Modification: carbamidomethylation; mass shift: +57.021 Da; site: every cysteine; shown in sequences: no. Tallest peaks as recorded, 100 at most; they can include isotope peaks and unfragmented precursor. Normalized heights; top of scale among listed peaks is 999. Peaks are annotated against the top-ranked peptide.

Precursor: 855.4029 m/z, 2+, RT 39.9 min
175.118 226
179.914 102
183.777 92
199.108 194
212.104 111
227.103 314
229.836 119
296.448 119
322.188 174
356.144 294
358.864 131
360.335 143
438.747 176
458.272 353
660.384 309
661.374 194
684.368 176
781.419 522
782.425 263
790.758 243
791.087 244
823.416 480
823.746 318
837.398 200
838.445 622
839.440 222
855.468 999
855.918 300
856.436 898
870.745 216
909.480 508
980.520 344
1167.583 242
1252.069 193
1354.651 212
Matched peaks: 175.118 -> y1, 458.272 -> y4, 684.368 -> y6, 781.419 -> y7, 838.445 -> y8, 909.480 -> y9, 980.520 -> y10, 1354.651 -> y14, 227.103 -> b2, 356.144 -> b3, 199.108 -> a2, 782.425 -> y7 iso1, 839.440 -> y8 iso1
Ranking:
1) PEESTGEAAGPPEPSVR (confidence 0.99)
Intensity explained: 41%
Backbone bonds with an ion: 9 of 16
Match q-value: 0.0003
Source protein: Cyclic nucleotide-gated channel beta-1 (Cngb1, E1AZ71)
Measured neutral mass: 1708.791 Da
Order taken from the database: P1-E2, S4-E7, P12-E13, P14-V16

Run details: Organism(s): Mus musculus. Conditions of this sample: material: retina; genotype: wild type; health: healthy; time: postnatal day 38; setting: dark rearing to postnatal day 28, then cyclic light rearing for 9 days; sex: female. The digestion used trypsin. Run on Q Exactive, fragmented with HCD.